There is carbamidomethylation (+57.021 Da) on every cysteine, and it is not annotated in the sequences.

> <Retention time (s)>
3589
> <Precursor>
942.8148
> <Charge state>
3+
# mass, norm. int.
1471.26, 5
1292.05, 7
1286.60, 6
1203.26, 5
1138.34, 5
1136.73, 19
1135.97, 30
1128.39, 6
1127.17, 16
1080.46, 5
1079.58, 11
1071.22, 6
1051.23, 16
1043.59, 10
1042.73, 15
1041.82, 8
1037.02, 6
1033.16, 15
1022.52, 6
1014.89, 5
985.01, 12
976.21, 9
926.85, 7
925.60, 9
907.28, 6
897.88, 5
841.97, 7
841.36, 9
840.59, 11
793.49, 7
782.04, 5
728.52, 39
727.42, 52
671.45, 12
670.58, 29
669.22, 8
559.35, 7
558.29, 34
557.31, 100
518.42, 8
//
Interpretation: IAAYHVQDSGLDTVDAQTTLGLPVDAR
Estimated probability: 0.90
Modifications: none; Elemental formula: C122H196N34O43; Theoretical neutral mass: 2825.4196 Da; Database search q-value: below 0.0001; Protein: GTP cyclohydrolase-2 (ribA, U1GDF0); Location: 317-343; Species: Cutibacterium granulosum; Precursor neutral mass: 2825.423 Da
Ion assignments:
y5	557.31
y6	670.58
y7	727.42
y8	840.59
y20(2+)	1022.52
y24(2+)	1286.60
b15(2+)	793.49
b19-18(2+)	985.01
b20-18(2+)	1041.82
y10 or b10	1042.73
b22(2+) or y22(2+)	1135.97
y5 13C	558.29
y6 13C	671.45

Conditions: The sample is from Cutibacterium granulosum DSM 20700. For digestion, trypsin was used. Acquisition: CID on Orbitrap Fusion Lumos. MS2 resolution: low (0.5 m/z tolerance).